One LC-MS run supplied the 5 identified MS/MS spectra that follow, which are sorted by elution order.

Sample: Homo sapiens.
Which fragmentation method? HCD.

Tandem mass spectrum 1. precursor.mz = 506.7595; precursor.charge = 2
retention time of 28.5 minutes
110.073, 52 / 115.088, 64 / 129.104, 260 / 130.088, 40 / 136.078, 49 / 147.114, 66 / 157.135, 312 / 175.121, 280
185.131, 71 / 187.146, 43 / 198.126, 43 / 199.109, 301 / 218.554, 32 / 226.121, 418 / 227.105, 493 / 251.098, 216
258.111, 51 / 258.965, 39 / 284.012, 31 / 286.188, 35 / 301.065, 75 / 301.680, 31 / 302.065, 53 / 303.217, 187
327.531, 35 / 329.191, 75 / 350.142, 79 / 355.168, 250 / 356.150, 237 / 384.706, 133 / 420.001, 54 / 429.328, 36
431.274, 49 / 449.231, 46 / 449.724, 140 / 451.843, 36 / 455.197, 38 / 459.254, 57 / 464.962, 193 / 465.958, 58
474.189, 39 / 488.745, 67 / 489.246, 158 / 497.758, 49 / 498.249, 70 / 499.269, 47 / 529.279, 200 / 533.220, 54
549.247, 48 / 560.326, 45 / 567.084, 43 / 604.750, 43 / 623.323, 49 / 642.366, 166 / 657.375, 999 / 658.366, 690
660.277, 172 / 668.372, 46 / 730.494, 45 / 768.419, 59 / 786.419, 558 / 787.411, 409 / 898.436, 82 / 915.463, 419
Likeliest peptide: PQ[Deamidated]EPEQKR - 99%
Assignments:
- y1, 175.121
- a2, 199.109
- b2, 227.105
- internal EQ, 258.111
- y2-NH3, 286.188
- y2, 303.217
- y5++, 329.191
- internal PEQ, 355.168
- b3, 356.150
- y6-H2O++, 384.706
- y3, 431.274
- y7-H2O++, 449.231
- y7-NH3++, 449.724
- precursor-H2O++, 497.758
- precursor-NH3++, 498.249
- y4, 560.326
- y5, 657.375
- y6, 786.419
- y7-NH3, 898.436
- y7, 915.463

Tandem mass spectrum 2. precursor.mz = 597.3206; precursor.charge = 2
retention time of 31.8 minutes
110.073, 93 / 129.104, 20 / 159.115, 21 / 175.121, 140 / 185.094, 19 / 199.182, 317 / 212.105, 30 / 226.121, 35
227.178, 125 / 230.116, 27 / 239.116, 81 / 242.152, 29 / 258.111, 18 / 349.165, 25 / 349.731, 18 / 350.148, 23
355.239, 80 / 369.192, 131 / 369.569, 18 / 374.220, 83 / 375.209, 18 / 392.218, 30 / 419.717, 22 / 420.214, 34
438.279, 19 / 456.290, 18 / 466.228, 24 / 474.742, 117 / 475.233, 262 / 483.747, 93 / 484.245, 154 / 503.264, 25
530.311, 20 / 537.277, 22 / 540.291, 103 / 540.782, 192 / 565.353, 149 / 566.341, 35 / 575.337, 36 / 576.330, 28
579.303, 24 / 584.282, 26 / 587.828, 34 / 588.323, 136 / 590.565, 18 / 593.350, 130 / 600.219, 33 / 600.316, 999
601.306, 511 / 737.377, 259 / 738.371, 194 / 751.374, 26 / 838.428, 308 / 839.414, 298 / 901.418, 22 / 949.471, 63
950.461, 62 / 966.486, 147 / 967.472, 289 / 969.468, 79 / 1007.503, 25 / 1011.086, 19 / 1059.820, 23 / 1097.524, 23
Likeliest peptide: LLQTHPEAQR as its M+1 isotope - 85%; or something unlisted - 15%
Assignments:
- Imm-H, 110.073
- y1, 175.121
- a2, 199.182
- internal QT-H2O, 212.105
- b2, 227.178
- internal QT, 230.116
- internal TH, 239.116
- internal LQ, 242.152
- b3, 355.239
- y6++, 369.192
- y3, 374.220
- y7++, 419.717
- b4-H2O, 438.279
- b4, 456.290
- y8-H2O++, 474.742
- y8-NH3++, 475.233
- y8++, 483.747
- y8++ isotope, 484.245
- y4, 503.264
- y9++, 540.291
- a5, 565.353
- b5-H2O, 575.337
- precursor-H2O++, 587.828
- precursor-NH3++, 588.323
- b5, 593.350
- y5, 600.316
- y6, 737.377
- y7, 838.428
- y8, 966.486

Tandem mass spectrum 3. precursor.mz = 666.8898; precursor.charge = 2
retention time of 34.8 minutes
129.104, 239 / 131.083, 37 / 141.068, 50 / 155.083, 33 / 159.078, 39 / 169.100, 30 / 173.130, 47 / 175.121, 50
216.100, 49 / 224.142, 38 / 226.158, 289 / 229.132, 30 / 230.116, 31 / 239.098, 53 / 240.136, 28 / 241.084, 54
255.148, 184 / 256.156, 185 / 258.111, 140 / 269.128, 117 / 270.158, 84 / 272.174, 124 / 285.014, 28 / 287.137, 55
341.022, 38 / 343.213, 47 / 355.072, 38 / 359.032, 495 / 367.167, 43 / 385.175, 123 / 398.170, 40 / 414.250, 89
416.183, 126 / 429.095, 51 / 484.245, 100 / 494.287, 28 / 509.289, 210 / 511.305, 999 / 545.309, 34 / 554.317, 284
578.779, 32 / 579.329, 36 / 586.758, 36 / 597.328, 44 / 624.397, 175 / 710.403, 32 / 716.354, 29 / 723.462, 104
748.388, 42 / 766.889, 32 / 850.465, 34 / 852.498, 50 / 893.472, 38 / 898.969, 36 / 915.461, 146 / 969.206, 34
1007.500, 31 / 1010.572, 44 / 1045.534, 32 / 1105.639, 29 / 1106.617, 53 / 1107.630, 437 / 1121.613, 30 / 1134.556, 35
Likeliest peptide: PKPGTEVIPAAPR - 99%
Assignments:
- internal GT-CO, 131.083
- internal GT-H2O, 141.068
- internal PG, 155.083
- internal GT, 159.078
- internal PA, 169.100
- y1, 175.121
- b2, 226.158
- internal PAA, 240.136
- y2-NH3, 255.148
- y2, 272.174
- y3, 343.213
- internal PGTE, 385.175
- y4, 414.250
- internal PGTEV, 484.245
- y5, 511.305
- y11-H2O++, 545.309
- y11++, 554.317
- internal PGTEVI, 597.328
- y7, 723.462
- y8, 852.498
- y10, 1010.572
- y11, 1107.630

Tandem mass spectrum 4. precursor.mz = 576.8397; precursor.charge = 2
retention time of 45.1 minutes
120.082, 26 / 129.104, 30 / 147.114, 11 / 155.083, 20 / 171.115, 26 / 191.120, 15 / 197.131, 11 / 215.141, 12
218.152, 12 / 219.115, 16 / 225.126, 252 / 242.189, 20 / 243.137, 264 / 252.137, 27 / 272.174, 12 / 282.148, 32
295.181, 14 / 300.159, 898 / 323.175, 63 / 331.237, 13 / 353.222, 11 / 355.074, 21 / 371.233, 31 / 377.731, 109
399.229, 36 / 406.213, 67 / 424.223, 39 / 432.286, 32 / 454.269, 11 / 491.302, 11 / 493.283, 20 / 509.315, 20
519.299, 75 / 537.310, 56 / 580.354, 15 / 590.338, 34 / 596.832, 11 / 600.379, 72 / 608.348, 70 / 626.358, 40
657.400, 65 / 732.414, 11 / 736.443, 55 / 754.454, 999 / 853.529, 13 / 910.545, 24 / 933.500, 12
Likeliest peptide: [Acetyl]-SLGVPGPATLAK - 99%
Assignments:
- y1-H2O, 129.104
- y1, 147.114
- internal PG, 155.083
- internal LG, 171.115
- internal VP, 197.131
- a2, 215.141
- y2, 218.152
- b2-H2O, 225.126
- b2, 243.137
- internal PGP, 252.137
- b3-H2O, 282.148
- b3, 300.159
- internal PGPA, 323.175
- y3, 331.237
- a4, 371.233
- y8++, 377.731
- b4, 399.229
- internal PGPAT, 424.223
- y4, 432.286
- internal PATLA, 454.269
- internal PGPATL, 537.310
- y6, 600.379
- y7, 657.400
- y8-H2O, 736.443
- y8, 754.454
- y9, 853.529
- y10, 910.545

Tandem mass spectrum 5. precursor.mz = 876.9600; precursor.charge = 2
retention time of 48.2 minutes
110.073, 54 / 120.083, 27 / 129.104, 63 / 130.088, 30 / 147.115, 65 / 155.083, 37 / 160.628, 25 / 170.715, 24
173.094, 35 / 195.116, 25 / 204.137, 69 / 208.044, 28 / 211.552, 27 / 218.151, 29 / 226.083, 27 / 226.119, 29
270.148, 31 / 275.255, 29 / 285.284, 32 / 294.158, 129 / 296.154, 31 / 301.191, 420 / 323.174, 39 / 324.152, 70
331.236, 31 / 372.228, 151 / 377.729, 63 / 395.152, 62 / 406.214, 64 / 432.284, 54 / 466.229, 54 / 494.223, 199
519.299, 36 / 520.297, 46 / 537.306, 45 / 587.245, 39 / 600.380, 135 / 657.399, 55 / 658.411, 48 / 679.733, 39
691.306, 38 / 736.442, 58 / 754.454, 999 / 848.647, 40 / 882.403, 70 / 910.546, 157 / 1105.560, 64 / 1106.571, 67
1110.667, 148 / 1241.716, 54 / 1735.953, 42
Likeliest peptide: VHC[Carbamidomethyl]VM[Oxidation]SLGVPGPATLAK - 90%
Assignments:
- Imm-H, 110.073
- y1-H2O, 129.104
- y1-NH3, 130.088
- y1, 147.115
- internal PG, 155.083
- internal AT, 173.094
- y2, 218.151
- internal GPA, 226.119
- internal PAT, 270.148
- internal PGPA, 323.174
- y3, 331.236
- y8++, 377.729
- y4, 432.284
- internal PGPATL, 537.306
- y6, 600.380
- y7, 657.399
- y8-H2O, 736.442
- y8, 754.454
- b8-H2O, 882.403
- y10, 910.546
- y12, 1110.667